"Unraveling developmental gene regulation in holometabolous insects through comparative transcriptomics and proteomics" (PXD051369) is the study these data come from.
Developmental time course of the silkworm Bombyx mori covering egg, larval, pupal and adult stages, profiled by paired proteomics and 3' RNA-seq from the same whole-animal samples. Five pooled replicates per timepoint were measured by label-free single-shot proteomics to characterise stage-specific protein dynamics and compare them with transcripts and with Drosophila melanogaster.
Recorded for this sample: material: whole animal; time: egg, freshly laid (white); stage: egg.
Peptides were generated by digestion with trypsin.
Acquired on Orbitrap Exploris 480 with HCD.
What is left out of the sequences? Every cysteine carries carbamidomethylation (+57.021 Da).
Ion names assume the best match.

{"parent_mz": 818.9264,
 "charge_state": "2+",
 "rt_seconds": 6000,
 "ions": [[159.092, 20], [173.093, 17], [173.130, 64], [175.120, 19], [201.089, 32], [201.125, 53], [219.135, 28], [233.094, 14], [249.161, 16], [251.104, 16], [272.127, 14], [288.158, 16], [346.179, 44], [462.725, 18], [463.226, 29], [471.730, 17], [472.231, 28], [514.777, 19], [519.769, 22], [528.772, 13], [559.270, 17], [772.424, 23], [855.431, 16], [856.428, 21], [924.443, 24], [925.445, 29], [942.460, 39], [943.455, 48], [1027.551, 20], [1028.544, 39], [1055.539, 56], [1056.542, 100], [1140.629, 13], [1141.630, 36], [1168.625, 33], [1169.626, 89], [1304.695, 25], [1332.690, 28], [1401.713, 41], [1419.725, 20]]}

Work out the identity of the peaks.
y(2) = 219.135; b(2) = 201.089; b(3) = 272.127; b(5) = 559.270; b(8) = 855.431; b(9) = 942.460; b(9)++ = 471.730; b(10) = 1055.539; b(11) = 1168.625; y(2)-H2O = 201.125; y(3)-H2O = 288.158; b(9)-H2O = 924.443; b(9)-H2O++ = 462.725; a(2) = 173.093; a(10) = 1027.551; a(11) = 1140.629

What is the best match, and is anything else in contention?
{"AEAMRPAQSILYSLS": "confident"}

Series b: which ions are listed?
b2, b3, b5, b8, b9, b10 and b11.

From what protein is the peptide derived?
Vitellogenin (A0A8R2M827), residues 312 to 326.